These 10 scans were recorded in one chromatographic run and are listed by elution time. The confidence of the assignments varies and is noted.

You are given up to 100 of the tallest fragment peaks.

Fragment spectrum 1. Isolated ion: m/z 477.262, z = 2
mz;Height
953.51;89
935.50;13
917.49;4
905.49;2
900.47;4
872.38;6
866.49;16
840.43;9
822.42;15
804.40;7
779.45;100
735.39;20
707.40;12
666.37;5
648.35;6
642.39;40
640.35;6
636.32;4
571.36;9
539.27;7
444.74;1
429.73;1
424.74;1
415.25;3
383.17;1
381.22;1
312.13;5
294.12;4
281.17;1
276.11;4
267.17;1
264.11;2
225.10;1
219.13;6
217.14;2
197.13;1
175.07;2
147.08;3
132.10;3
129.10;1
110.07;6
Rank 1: SSHARPVSL, secure
Modified residues: none
Organism: Homo sapiens
Labelled peaks:
| m/z | ion |
|---|---|
| 779.45 | y7 |
| 953.51 | precursor |
| 642.39 | y6 |
| 735.39 | b7 |
| 866.49 | y8 |
| 822.42 | b8 |
| 707.40 | a7 |
| 571.36 | y5 |
| 539.27 | b5 |
| 804.40 | b8-H2O |
| 110.07 | immonium H |
| 219.13 | y2 |
| 312.13 | b3 |
| 636.32 | b6 |
| 294.12 | b3-H2O |
| 132.10 | y1 |
| 415.25 | y4 |
| 147.08 | a2 |
| 175.07 | b2 |
| 424.74 | y8-H2O 2+ |
| 197.13 | int. PV |
| 383.17 | b4 |
| 225.10 | int. SH |
| 381.22 | y7-H2O 2+ |

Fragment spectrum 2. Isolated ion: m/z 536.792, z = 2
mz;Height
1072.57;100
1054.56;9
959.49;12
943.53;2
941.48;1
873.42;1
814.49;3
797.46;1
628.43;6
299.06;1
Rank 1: EEEGLRARL, uncertain; alternatively EEADLRRAI, outside chance
Labelled peaks (first sequence):
| m/z | ion |
|---|---|
| 1072.57 | precursor |
| 628.43 | y5 |
| 814.49 | y7 |
| 943.53 | y8 |
| 941.48 | b8 |
| 797.46 | y7-NH3 |

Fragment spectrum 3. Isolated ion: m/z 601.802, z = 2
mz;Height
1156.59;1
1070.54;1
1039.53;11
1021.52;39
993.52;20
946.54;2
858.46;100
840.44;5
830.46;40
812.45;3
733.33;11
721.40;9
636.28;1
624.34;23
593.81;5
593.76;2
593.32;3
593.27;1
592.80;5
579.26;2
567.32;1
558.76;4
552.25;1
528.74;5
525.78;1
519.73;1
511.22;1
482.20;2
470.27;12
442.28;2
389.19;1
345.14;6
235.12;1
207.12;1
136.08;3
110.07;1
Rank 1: REALPGPHYY, secure
Modified residues: none
Organism: Homo sapiens
Labelled peaks:
| m/z | ion |
|---|---|
| 858.46 | b8 |
| 830.46 | a8 |
| 1021.52 | b9 |
| 624.34 | b6 |
| 993.52 | a9 |
| 470.27 | b4 |
| 733.33 | y6 |
| 721.40 | b7 |
| 345.14 | y2 |
| 592.80 | precursor-H2O 2+ |
| 840.44 | b8-H2O |
| 136.08 | immonium Y |
| 482.20 | y3 |
| 579.26 | y4 |
| 442.28 | a4 |
| 110.07 | immonium H |
| 567.32 | b5 |
| 235.12 | int. PH |
| 389.19 | int. PGPH |
| 552.25 | int. PGPHY |
| 207.12 | int. PH-CO |
| 636.28 | y5 |

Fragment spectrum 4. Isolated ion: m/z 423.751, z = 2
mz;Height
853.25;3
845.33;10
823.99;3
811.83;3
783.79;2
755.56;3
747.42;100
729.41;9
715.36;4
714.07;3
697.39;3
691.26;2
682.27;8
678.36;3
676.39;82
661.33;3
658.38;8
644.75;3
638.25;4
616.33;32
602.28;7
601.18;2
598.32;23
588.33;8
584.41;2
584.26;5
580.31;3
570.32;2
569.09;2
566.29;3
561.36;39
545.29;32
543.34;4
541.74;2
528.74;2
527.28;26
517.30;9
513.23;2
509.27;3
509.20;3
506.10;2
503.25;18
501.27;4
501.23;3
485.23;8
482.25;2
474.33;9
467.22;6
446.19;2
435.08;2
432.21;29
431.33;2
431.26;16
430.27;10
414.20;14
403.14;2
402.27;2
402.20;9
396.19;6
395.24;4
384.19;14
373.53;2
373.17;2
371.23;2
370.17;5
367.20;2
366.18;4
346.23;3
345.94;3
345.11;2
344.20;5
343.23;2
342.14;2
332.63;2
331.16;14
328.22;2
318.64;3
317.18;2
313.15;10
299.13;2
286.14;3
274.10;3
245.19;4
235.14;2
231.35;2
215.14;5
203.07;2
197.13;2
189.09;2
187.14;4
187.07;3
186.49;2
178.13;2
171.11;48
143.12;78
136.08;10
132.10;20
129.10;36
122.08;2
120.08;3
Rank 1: VADSKTLL, secure
Modified residues: none
Organism: Homo sapiens
Labelled peaks:
| m/z | ion |
|---|---|
| 747.42 | y7 |
| 676.39 | y6 |
| 143.12 | a2 |
| 171.11 | b2 |
| 561.36 | y5 |
| 432.21 | int. DSKT |
| 132.10 | y1 |
| 331.16 | int. DSK |
| 430.27 | int. SKTL |
| 313.15 | int. DSK-H2O |
| 474.33 | y4 |
| 729.41 | y7-H2O |
| 402.20 | int. ADSK |
| 658.38 | y6-H2O |
| 215.14 | int. TL |
| 501.27 | b5 |
| 187.14 | int. TL-CO |
| 245.19 | y2 |
| 543.34 | y5-H2O |
| 286.14 | b3 |
| 274.10 | int. ADS |
| 697.39 | b7-H2O |
| 346.23 | y3 |
| 187.07 | int. AD |
| 328.22 | y3-H2O |
| 343.23 | int. KTL |
| 317.18 | int. SKT |
| 373.17 | b4 |
| 203.07 | int. DS |
| 197.13 | int. TL-H2O |

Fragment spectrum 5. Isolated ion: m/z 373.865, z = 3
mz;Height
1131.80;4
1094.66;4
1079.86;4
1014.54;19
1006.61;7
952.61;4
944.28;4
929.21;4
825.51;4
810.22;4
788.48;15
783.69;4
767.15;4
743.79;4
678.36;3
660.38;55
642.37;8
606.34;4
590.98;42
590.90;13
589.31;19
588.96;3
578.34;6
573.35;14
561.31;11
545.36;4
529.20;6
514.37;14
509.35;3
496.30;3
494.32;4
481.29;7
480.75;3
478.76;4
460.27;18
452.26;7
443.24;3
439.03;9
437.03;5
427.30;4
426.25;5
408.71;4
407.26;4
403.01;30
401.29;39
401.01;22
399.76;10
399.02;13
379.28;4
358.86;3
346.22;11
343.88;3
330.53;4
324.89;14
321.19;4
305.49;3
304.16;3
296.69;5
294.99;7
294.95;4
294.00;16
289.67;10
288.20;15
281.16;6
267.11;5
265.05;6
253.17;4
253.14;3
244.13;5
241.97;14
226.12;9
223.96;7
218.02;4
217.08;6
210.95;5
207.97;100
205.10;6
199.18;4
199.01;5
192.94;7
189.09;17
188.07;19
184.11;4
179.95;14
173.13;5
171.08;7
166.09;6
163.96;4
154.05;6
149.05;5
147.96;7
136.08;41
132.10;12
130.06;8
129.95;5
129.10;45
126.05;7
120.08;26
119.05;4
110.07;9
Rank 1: SEDKSIRVW, secure
Modified residues: none
Organism: Homo sapiens
Labelled peaks:
| m/z | ion |
|---|---|
| 660.38 | y5 |
| 1014.54 | y8-H2O |
| 460.27 | y3 |
| 189.09 | a2 |
| 788.48 | y6 |
| 573.35 | y4 |
| 642.37 | y5-H2O |
| 452.26 | y7 2+ |
| 205.10 | y1 |
| 217.08 | b2 |
| 408.71 | b7 2+ |
| 304.16 | y2 |
| 443.24 | y3-NH3 |

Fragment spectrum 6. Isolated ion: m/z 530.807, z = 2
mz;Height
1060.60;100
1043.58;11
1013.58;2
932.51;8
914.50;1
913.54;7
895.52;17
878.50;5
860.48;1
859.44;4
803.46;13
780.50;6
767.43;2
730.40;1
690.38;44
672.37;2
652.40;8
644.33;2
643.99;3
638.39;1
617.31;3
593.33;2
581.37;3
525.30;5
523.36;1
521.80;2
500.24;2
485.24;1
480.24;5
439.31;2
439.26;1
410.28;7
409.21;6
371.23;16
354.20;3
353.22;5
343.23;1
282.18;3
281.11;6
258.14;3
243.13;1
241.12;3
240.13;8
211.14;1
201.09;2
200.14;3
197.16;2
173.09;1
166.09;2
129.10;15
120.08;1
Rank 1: KEIPLAKDF, secure
Modified residues: none
Organism: Homo sapiens
Labelled peaks:
| m/z | ion |
|---|---|
| 1060.60 | precursor |
| 690.38 | y6 |
| 895.52 | b8 |
| 371.23 | b3 |
| 803.46 | y7 |
| 652.40 | b6 |
| 932.51 | y8 |
| 240.13 | b2-H2O |
| 410.28 | int. PLAK |
| 281.11 | y2 |
| 409.21 | y3 |
| 780.50 | b7 |
| 525.30 | int. PLAKD |
| 878.50 | b8-NH3 |
| 480.24 | y4 |
| 353.22 | b3-H2O |
| 581.37 | b5 |
| 282.18 | b5-H2O 2+ |
| 200.14 | int. AK |
| 354.20 | b3-NH3 |
| 258.14 | b2 |
| 241.12 | b2-NH3 |
| 521.80 | precursor-H2O 2+ |
| 672.37 | y6-H2O |
| 166.09 | y1 |
| 593.33 | y5 |
| 120.08 | immonium F |
| 343.23 | a3 |
| 211.14 | int. IP |
| 439.26 | b8-H2O 2+ |
| 243.13 | int. EI |
| 914.50 | y8-H2O |

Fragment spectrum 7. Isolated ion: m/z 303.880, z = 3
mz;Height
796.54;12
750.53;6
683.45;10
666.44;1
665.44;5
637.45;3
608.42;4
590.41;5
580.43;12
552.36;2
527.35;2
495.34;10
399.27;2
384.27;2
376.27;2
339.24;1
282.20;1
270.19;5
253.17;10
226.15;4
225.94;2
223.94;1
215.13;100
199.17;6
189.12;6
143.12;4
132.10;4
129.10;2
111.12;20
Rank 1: ILRPKIGL, secure
Modified residues: none
Organism: Homo sapiens
Labelled peaks:
| m/z | ion |
|---|---|
| 580.43 | a5 |
| 796.54 | y7 |
| 683.45 | y6 |
| 189.12 | y2 |
| 590.41 | b5-H2O |
| 608.42 | b5 |
| 132.10 | y1 |
| 527.35 | y5 |

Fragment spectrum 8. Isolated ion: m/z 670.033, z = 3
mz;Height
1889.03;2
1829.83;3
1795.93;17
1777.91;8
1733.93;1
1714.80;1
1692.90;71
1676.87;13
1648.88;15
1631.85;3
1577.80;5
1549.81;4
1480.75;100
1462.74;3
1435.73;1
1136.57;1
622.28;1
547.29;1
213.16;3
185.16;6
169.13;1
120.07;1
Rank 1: LVPGTYKITASARGYNPVT, uncertain
Labelled peaks:
| m/z | ion |
|---|---|
| 1692.90 | b16 |
| 1795.93 | y17 |
| 1777.91 | y17-H2O |
| 185.16 | a2 |
| 213.16 | b2 |
| 1889.03 | b18 |
| 120.07 | y1 |
| 1136.57 | y11 |
| 547.29 | int. PGTYK |

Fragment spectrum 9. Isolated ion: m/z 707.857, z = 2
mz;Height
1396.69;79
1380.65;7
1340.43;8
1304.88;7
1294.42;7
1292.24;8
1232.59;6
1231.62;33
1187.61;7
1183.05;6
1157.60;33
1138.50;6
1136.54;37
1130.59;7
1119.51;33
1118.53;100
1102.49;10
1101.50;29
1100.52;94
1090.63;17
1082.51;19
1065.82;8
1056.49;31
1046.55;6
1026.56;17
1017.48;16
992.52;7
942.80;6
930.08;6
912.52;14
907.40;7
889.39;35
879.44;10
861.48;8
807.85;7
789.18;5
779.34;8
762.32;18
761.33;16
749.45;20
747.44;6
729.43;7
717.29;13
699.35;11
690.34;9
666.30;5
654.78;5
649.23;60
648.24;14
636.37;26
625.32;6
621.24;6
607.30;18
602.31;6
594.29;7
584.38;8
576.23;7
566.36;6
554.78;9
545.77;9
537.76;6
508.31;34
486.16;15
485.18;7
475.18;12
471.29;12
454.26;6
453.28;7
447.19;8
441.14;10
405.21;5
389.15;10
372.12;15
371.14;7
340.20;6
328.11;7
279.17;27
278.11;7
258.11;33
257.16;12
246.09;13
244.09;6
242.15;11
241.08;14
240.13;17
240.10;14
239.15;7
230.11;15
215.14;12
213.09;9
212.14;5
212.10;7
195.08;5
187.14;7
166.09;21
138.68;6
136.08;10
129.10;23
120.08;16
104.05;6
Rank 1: QEMNYIQKTLF, secure
Modified residues: none
Organism: Homo sapiens
Labelled peaks:
| m/z | ion |
|---|---|
| 1118.53 | b9-H2O |
| 649.23 | b5-NH3 |
| 1136.54 | b9 |
| 889.39 | b7-H2O |
| 508.31 | y4 |
| 1231.62 | b10-H2O |
| 1119.51 | b9-NH3 |
| 258.11 | b2 |
| 1157.60 | y9 |
| 279.17 | y2 |
| 636.37 | y5 |
| 166.09 | y1 |
| 749.45 | y6 |
| 762.32 | b6-NH3 |
| 1026.56 | y8 |
| 120.08 | immonium F |
| 1017.48 | b8-H2O |
| 761.33 | b6-H2O |
| 230.11 | a2 |
| 372.12 | b3-NH3 |
| 486.16 | b4-NH3 |
| 240.10 | b2-H2O |
| 912.52 | y7 |
| 241.08 | b2-NH3 |
| 648.24 | b5-H2O |
| 246.09 | int. MN |
| 257.16 | int. QK |
| 215.14 | int. TL |
| 471.29 | int. IQKT |
| 242.15 | int. IQ |
| 389.15 | b3 |
| 136.08 | immonium Y |
| 779.34 | b6 |
| 371.14 | b3-H2O |
| 907.40 | b7 |
| 187.14 | int. TL-CO |
| 485.18 | b4-H2O |
| 278.11 | int. NY |
| 1232.59 | b10-NH3 |
| 104.05 | immonium M |
| 625.32 | b10 2+ |
| 405.21 | int. YIQ |

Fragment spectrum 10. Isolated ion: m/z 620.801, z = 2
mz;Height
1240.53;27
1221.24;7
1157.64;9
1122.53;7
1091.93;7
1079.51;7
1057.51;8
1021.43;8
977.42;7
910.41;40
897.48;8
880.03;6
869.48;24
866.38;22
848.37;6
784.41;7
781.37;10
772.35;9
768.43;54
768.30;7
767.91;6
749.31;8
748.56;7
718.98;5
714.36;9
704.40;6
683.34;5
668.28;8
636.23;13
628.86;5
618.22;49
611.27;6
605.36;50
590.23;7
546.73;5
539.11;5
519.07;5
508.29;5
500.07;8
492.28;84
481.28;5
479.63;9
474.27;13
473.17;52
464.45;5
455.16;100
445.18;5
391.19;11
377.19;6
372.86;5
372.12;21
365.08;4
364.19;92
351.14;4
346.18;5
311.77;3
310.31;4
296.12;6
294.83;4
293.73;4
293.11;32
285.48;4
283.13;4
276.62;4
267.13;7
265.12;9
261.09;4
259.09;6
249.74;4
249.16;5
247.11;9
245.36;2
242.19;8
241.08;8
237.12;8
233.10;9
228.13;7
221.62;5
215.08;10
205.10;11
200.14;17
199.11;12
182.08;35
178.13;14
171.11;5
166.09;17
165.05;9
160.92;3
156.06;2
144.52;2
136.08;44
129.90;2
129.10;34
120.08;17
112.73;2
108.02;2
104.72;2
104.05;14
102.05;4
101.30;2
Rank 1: (-17.03)-QEMTYLKPTF, secure
Modified residues: cyclisation to pyroglutamate on the N-terminus
Organism: Homo sapiens
Labelled peaks:
| m/z | ion |
|---|---|
| 455.16 | b4-H2O |
| 364.19 | y3 |
| 492.28 | y4 |
| 768.43 | y6 |
| 473.17 | b4 |
| 605.36 | y5 |
| 618.22 | b5-H2O |
| 136.08 | immonium Y |
| 869.48 | y7 |
| 372.12 | b3 |
| 166.09 | y1 |
| 120.08 | immonium F |
| 104.05 | immonium M |
| 636.23 | b5 |
| 474.27 | y4-H2O |
| 199.11 | int. PT |
| 205.10 | int. MT-CO |
| 215.08 | int. MT-H2O |
| 265.12 | int. TY |
| 233.10 | int. MT |
| 247.11 | int. TY-H2O |
| 237.12 | int. TY-CO |
| 749.31 | b6 |
| 242.19 | int. LK |
| 241.08 | b2 |
| 1057.51 | b9-H2O |
| 267.13 | y2 |
| 171.11 | int. PT-CO |
| 445.18 | a4 |
| 346.18 | y3-H2O |
| 102.05 | immonium E |
| 261.09 | int. EM |

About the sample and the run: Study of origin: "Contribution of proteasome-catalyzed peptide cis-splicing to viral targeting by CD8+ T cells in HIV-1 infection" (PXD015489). Species sampled: Homo sapiens. Conditions of this sample: strain: C8166; material: T cell line cells; treatment: HIV-1 IIIB infection; extract: HLA class I-bound peptides (W6/32 immunoprecipitation). Data were acquired on peptides that had not been treated with a protease. Instrument used: Orbitrap Fusion Lumos.